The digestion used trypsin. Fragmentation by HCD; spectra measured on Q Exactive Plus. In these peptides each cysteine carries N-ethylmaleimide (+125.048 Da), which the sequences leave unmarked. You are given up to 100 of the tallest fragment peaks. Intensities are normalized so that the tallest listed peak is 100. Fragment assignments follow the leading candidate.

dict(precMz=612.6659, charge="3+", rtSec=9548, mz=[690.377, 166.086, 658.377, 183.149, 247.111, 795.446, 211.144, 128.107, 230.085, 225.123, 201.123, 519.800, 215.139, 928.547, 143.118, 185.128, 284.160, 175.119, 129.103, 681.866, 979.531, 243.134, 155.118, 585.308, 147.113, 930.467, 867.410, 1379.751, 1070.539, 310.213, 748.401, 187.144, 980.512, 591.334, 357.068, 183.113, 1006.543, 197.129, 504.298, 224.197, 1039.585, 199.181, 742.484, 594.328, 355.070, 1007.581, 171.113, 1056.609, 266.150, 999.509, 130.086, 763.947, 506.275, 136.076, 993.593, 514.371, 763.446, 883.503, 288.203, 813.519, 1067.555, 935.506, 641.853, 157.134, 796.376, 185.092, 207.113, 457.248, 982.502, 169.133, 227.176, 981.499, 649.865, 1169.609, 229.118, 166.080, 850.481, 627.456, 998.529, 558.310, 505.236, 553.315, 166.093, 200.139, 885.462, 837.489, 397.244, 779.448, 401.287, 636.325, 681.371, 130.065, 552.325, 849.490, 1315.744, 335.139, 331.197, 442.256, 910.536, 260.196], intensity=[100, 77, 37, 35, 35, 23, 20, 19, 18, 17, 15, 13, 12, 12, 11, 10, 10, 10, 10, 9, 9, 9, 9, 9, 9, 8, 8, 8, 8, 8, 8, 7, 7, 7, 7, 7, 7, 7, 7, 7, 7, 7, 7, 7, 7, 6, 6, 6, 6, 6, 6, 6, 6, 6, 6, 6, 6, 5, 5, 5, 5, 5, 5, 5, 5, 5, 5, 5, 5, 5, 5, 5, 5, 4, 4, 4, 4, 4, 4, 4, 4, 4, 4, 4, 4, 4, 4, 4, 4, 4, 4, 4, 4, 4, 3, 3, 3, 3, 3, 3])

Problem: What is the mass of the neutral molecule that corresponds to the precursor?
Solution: 1834.976 Da, which is the difference m/z − 1.00728 multiplied by 3.

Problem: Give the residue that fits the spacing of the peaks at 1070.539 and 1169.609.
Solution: The separation is 99.070, consistent with valine (V) at residue mass 99.068.

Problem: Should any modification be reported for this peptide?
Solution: Reportable modification: yes; oxidation on M2 and oxidation on M15.

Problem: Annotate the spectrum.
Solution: 175.119 [y1 +R], 506.275 [y4 +AIM[Oxidation]], 748.401 [y6 +LE], 885.462 [y7 +H], 999.509 [y8 +N], 1070.539 [y9 +A], 1169.609 [y10 +V], 585.308 [y10++], 641.853 [y11++ +L], 1379.751 [y12 +P], 690.377 [y12++], 795.446 [y14++ +PI], 247.111 [b2 +VM[Oxidation]], 457.248 [b4 +PI], 837.489 [b8], 935.506 [y8-CH4SO], 981.499 [y8-H2O], 1006.543 [y9-CH4SO], 1315.744 [y12-CH4SO], 658.377 [y12-CH4SO++], 681.371 [y12-H2O++], 681.866 [y12-NH3++], 763.446 [y14-CH4SO++], 183.113 [b2-CH4SO], 591.334 [precursor-CH4SO+++], 310.213 [internal PLV], 763.947 [y14-CH4SO++ isotope], 982.502 [y8-H2O isotope]

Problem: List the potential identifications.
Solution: VM[Oxidation]PIPLVANHLEAIM[Oxidation]R
Posterior probability: 0.99

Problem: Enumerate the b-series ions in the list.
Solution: b2, b4 and b8.

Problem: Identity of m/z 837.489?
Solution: m/z 837.489: b8, the first 8 residues (VMPIPLVA), charge 1+.